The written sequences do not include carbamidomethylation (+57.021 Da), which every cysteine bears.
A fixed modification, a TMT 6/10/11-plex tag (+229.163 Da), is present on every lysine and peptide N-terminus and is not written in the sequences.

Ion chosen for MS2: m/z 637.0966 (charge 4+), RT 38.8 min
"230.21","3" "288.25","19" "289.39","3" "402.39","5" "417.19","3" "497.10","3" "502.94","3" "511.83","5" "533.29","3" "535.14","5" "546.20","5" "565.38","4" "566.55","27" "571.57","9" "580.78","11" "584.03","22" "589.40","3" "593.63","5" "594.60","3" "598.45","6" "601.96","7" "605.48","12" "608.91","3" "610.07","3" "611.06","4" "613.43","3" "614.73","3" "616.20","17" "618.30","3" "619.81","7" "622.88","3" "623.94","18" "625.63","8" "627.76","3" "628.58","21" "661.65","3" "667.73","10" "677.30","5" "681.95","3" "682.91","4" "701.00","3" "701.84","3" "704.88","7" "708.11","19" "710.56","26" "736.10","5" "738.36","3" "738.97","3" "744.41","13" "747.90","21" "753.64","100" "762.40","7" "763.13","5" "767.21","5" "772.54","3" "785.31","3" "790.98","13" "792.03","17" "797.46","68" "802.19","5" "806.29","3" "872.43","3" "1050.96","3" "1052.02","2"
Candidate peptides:
- KSEVNDKNHEMEEIR	very strong
Mods: only the fixed ones
Calculated mass: 2544.3575 Da
Bonds covered: 7 of 14
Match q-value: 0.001
Precursor neutral mass: 2544.357 Da
Residues the ladder does not order: K1-D6, K7-N8, I14-R15
Interpreted peaks:
mz,ion
288.25,y2
417.19,y3
546.20,y4
566.55,b6²⁺
580.78,b9³⁺
623.94,b10³⁺
667.73,b11³⁺
677.30,y5
708.11,y9²⁺
710.56,b12³⁺
753.64,b13³⁺
802.19,b8²⁺
806.29,y6

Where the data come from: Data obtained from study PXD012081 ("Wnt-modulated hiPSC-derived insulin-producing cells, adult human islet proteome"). Sampled organism(s): Homo sapiens. Experimental condition: run type: fraction series; material: hiPSC-derived pancreatic endocrine cells and adult pancreatic islets (mixed in TMT pool); extract: basic pH reversed-phase peptide fraction. The proteins had been digested by trypsin. Acquired on Orbitrap Fusion with CID. The fragment scans are low resolution (about ±0.5 m/z).